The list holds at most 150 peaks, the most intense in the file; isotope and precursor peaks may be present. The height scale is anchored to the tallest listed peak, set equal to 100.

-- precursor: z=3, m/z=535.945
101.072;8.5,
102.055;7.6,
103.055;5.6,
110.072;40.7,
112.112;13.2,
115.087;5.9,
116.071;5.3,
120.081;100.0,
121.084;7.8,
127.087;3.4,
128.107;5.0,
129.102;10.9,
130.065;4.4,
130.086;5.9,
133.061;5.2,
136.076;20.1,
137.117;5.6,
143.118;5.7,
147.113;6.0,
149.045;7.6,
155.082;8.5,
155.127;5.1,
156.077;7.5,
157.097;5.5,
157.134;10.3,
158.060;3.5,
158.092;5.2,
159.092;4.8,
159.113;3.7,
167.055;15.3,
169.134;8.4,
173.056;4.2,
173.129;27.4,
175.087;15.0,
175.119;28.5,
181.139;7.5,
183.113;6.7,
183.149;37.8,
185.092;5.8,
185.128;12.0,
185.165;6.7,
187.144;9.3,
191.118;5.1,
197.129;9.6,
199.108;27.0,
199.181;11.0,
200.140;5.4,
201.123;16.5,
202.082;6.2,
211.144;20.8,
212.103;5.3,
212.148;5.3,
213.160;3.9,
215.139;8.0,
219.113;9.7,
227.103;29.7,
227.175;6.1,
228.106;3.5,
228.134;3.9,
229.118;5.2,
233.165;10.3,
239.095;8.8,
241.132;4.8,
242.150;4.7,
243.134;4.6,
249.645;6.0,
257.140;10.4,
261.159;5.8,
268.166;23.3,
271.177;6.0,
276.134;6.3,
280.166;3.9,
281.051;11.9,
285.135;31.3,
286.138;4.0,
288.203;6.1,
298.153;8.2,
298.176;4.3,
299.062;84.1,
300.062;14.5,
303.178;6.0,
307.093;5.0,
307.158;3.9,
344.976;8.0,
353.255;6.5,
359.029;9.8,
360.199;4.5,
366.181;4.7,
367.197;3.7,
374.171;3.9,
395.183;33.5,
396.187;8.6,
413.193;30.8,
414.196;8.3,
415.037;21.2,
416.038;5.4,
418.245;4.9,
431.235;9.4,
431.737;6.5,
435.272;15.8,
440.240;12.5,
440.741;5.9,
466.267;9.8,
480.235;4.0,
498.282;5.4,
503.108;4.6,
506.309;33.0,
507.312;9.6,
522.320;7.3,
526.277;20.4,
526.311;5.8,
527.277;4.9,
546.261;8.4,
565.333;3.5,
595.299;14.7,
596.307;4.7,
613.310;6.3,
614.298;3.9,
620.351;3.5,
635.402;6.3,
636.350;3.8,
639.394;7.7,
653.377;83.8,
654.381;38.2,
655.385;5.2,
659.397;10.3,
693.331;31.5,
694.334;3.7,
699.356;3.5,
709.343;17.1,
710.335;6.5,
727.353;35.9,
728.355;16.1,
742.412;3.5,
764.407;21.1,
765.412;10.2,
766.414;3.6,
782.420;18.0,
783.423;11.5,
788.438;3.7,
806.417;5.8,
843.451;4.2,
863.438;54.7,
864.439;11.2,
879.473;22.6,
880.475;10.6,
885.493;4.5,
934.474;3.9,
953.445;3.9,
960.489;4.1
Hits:
  HFQISNPEFAFLR, very high, 99%
Modified residues: none
Calculated mass: 1604.8100 Da
Explained intensity: 55%
Source protein: 1-phosphatidylinositol 4,5-bisphosphate phosphodiesterase gamma-1 (PLCG1, P19174)
Neutral mass: 1604.813 Da
Peak identities:
120.081 → F immonium
653.377 → y5
110.072 → H immonium
654.381 → y5 isotope
727.353 → b6
395.183 → b3-H2O
506.309 → y4
285.135 → b2
413.193 → b3
227.103 → int PE
175.119 → y1
173.129 → int IS-CO
199.108 → int PE-CO
879.473 → y7
764.407 → y6-H2O
526.277 → b4
782.420 → y6
709.343 → b6-H2O
201.123 → int IS
728.355 → b6 isotope
435.272 → y3
595.299 → b5-H2O
440.240 → y7²⁺
783.423 → y6 isotope
880.475 → y7 isotope
257.140 → a2
233.165 → int FL-CO
765.412 → y6-H2O isotope
219.113 → int FA
507.312 → y4 isotope
431.235 → y7-H2O²⁺
396.187 → b3-H2O isotope
101.072 → Q immonium
414.196 → b3 isotope
298.153 → b5-H2O²⁺
121.084 → F immonium isotope
102.055 → E immonium
183.113 → int IS-H2O
431.737 → y7-H2O²⁺ isotope
276.134 → int FQ
613.310 → b5
202.082 → int SN
288.203 → y2
271.177 → y2-NH3
440.741 → y7²⁺ isotope
261.159 → int FL
498.282 → a4
212.103 → int NP
655.385 → y5 2nd isotope
158.092 → y1-NH3
191.118 → int FA-CO
527.277 → b4 isotope
418.245 → y3-NH3
596.307 → b5-H2O isotope
366.181 → int FAF
242.150 → int QI
286.138 → b2 isotope
307.158 → b5²⁺
374.171 → int PEF
953.445 → b8
636.350 → y5-NH3
766.414 → y6-H2O 2nd isotope
699.356 → a6
228.106 → int PE isotope

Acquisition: Sample from Homo sapiens. Recorded for this sample: strain: SH-SY5Y; material: cells; genotype: tetracycline-inducible TrkA expression, induced; treatment: NGF, unstimulated control (SILAC mix); method: Q Exactive, triple SILAC labelling; extract: whole proteome, fractionated; silac time points: 0, 24, 48 h; fraction: F2. Spectra were acquired by HCD fragmentation.